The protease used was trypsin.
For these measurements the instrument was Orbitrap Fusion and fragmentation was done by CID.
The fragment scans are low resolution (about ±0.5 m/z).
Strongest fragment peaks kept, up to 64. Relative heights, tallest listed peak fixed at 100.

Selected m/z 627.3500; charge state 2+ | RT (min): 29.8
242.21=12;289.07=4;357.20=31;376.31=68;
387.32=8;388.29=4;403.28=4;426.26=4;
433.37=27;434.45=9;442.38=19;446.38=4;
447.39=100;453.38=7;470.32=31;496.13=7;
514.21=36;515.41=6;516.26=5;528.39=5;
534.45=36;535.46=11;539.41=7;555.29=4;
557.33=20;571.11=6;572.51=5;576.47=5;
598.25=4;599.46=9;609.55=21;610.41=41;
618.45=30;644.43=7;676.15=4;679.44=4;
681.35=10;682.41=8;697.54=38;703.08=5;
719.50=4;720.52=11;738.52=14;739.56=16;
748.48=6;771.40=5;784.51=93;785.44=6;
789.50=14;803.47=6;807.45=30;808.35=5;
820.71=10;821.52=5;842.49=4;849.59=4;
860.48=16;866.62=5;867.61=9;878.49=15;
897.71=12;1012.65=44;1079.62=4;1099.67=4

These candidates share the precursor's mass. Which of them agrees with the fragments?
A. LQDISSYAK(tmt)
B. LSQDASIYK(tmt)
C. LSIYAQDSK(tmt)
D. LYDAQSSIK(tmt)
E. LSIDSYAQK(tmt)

A, sequence LQDISSYAK(tmt). b and y ions matched to peaks: 15 for A, 6 for B, 5 for C, 4 for D and 7 for E.

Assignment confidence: 0.99
Peak labels: 376.31 -> y1 | 447.39 -> y2 | 610.41 -> y3 | 697.54 -> y4 | 784.51 -> y5 | 897.71 -> y6 | 1012.65 -> y7 | 242.21 -> b2 | 357.20 -> b3 | 470.32 -> b4 | 557.33 -> b5 | 644.43 -> b6 | 807.45 -> b7 | 878.49 -> b8 | 679.44 -> y4-H2O | 453.38 -> b4-NH3 | 539.41 -> b5-H2O | 789.50 -> b7-H2O | 860.48 -> b8-H2O | 618.45 -> prec-H2O 2+ | 785.44 -> y5 iso1 | 808.35 -> b7 iso1